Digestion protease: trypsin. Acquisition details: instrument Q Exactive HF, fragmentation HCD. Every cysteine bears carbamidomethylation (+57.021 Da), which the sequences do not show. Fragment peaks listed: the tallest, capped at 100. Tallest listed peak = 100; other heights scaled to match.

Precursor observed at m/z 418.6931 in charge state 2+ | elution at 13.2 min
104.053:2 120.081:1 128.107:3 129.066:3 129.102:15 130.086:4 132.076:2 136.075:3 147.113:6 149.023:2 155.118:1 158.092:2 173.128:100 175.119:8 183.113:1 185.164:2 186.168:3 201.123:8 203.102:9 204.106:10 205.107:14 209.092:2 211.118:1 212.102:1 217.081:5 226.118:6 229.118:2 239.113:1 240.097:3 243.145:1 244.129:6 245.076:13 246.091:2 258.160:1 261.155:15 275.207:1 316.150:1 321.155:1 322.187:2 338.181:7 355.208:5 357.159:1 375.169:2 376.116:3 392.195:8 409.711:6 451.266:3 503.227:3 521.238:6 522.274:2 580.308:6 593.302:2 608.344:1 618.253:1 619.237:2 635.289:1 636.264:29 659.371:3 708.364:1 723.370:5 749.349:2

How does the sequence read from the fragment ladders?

The precursor appears at m/z 418.6931 with charge 2+; its neutral mass is 835.372 Da.

y ladder, read from the C-terminal end, beginning with water plus a proton (19.018):
y1 147.113: +128.095 = K
y2 261.155: +114.042 = N
y3 392.195: +131.040 = M
y4 521.238: +129.043 = E
y5 636.264: +115.026 = D
y6 749.349: +113.085 = L/I
End of the y ladder to MH+: 87.03 = S

Start at 1.007 (a proton) and follow the b series from the N-terminus:
b2 201.123: +200.116 = tentatively L/I + S, or T + V, order unknown
b3 316.150: +115.027 = D

Peptide match SLDEMNK; calc. mass 835.375 Da. The mass differences alone cannot distinguish L from I.

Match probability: 99%
Ion assignments: 147.11 = y1, 261.16 = y2, 392.20 = y3, 521.24 = y4, 636.26 = y5, 749.35 = y6, 201.12 = b2, 316.15 = b3, 129.10 = y1-H2O, 130.09 = y1-NH3, 243.15 = y2-H2O, 244.13 = y2-NH3, 375.17 = y3-NH3, 503.23 = y4-H2O, 618.25 = y5-H2O, 619.24 = y5-NH3, 183.11 = b2-H2O, 173.13 = a2, 217.08 = internal-DE-CO, 229.12 = internal-LD, 245.08 = internal-DE, 246.09 = internal-MN, 376.12 = internal-DEM, 104.05 = imm(M)